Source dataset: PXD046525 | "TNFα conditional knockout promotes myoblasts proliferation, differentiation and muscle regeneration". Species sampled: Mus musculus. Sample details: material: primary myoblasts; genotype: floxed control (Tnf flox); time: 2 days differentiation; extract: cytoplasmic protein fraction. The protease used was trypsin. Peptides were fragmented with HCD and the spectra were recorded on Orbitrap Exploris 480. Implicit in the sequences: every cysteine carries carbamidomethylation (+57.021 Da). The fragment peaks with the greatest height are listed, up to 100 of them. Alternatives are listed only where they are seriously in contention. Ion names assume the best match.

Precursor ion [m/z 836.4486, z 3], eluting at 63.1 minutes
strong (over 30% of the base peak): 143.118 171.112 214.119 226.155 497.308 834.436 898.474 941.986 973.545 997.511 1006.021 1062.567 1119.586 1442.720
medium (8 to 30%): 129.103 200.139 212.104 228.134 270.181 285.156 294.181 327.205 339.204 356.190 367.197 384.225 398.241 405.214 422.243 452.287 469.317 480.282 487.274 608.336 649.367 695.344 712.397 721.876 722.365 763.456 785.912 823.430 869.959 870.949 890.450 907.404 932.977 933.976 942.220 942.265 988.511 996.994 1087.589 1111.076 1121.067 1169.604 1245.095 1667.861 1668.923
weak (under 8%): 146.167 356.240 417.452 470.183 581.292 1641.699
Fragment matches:
ion	m/z
y17^2	941.986
y18^2	1006.021
y18-NH3^2	997.511
y20^2	1119.586
internal-PK	226.155
y12	1442.720
y14^2	834.436
y8	973.545
y16^2	898.474
internal-VN	214.119
b2	171.112
a2	143.118
y19^2	1062.567
b5	497.308
y8^2	487.274
b3	270.181
b5-NH3	480.282
y5	649.367
b4	384.225
y15^2	869.959
y12^2	721.876
y18-H2O^2	996.994
y2	294.181
y14	1667.861
y3	422.243
internal-NLQ	356.190
b6-NH3	608.336
internal-NL-CO	200.139
y1-H2O	129.103
y13^2	785.912
a5	469.317
y17-H2O^2	932.977
y9	1087.589
y3-NH3	405.214
internal-NL	228.134
b4-NH3	367.197
y20-NH3^2	1111.076
internal-NP	212.104
b9-NH3	823.430
internal-LVN	327.205
b7	712.397
internal-PKPEE	581.292
Best candidate: GLVNLQSGAPKPEENPNLNIQFK
How sure: secure, 99%
Also possible: none close
Modifications: none
Molecular formula: C111H179N31O35
Calculated mass: 2506.3180 Da
Mass error: +2.4 ppm
Matched intensity: 81%
Bonds covered: 15 of 22
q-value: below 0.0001
Species: Mus musculus